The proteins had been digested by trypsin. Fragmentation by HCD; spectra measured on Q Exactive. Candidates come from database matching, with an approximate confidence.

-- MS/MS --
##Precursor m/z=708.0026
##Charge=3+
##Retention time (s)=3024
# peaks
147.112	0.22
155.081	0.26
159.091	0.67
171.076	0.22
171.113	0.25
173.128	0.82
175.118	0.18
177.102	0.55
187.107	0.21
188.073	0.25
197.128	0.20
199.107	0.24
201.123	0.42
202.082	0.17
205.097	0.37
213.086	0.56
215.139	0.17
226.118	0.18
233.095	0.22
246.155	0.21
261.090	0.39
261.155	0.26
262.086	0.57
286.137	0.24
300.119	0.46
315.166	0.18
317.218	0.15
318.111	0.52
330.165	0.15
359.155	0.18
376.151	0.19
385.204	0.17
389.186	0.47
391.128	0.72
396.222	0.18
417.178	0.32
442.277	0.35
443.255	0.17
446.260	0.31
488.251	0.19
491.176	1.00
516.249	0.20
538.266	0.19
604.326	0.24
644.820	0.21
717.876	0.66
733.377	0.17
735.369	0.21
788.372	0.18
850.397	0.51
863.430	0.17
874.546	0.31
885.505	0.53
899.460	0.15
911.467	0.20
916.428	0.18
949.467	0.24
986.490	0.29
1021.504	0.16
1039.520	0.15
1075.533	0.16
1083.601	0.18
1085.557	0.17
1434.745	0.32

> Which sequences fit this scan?
TVEVKDDEWAVDMSAEAVK (99%)

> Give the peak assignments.
mz,ion
147.11,y1
159.09,imm W
173.13,a2
201.12,b2
286.14,internal AVD
317.22,y3
330.17,b3
359.16,internal KDD
446.26,y4
604.33,y6
735.37,y7
850.40,y8
916.43,b8
949.47,y9
Probably co-isolated: MEGVVPDYDVSGFPGLQQHREEVNK (4+, m/z 708.34): b2 261.09, y2 261.16, b3 318.11, b4 417.18, b5 516.25, y7 911.47, y8 1039.52, y12 1434.75